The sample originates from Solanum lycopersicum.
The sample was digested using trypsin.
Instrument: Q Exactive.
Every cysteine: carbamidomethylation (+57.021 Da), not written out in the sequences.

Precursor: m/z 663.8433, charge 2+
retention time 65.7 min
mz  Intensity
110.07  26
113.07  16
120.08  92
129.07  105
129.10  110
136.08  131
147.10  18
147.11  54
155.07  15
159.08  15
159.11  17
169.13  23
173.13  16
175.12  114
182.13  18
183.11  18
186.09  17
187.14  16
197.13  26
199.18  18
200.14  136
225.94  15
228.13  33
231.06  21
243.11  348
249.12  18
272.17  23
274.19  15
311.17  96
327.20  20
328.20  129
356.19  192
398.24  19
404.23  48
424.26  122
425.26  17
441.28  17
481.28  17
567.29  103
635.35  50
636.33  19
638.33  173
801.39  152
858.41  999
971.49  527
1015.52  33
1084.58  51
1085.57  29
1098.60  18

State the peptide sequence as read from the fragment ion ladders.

At charge 2+, a precursor m/z of 663.8433 gives a neutral mass of 1325.672 Da.

Here is the y series, read from the C-terminus and starting from water plus a proton (19.018):
y1 175.12: +156.10 = R
y? 404.23: +229.11 = a gap, perhaps Q + T
y? 567.29: +163.06 = Y
y? 638.33: +71.04 = A
y? 801.39: +163.06 = Y
y? 858.41: +57.02 = G
y? 971.49: +113.08 = L/I
y? 1084.58: +113.09 = L/I
Interval from the last y ion to the full peptide (MH+): 242.10 = a gap, perhaps N + Q

b ions in order from the N-terminus, measured from a proton (1.007):
b? 129.07: +128.06 = a gap, perhaps Q, or A + G
b? 243.11: +114.04 = N
b? 356.19: +113.08 = L/I

So far the sequence reads (128.06 Da)NLLGYAY(229.11 Da)R, with masses in place of the unread parts. Mass does not tell L from I, so L stands for either.

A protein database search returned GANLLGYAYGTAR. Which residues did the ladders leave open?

128.06 = GA (calculated 128.059)
229.11 = GTA (calculated 229.106)
Peptide mass: 1325.673 Da (calculated).

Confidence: 0.99
Labelled peaks:
- y1 +R, 175.12
- y4 +GTA, 404.23
- y5 +Y, 567.29
- y6 +A, 638.33
- y7 +Y, 801.39
- y8 +G, 858.41
- y9 +L, 971.49
- y10 +L, 1084.58
- b2 +GA, 129.07
- b3 +N, 243.11
- b4 +L, 356.19
- a4, 328.20
- int. GT, 159.08
- int. AN, 186.09
- int. NL-28, 200.14
- int. NL, 228.13
- int. NLLG, 398.24
- immonium Y, 136.08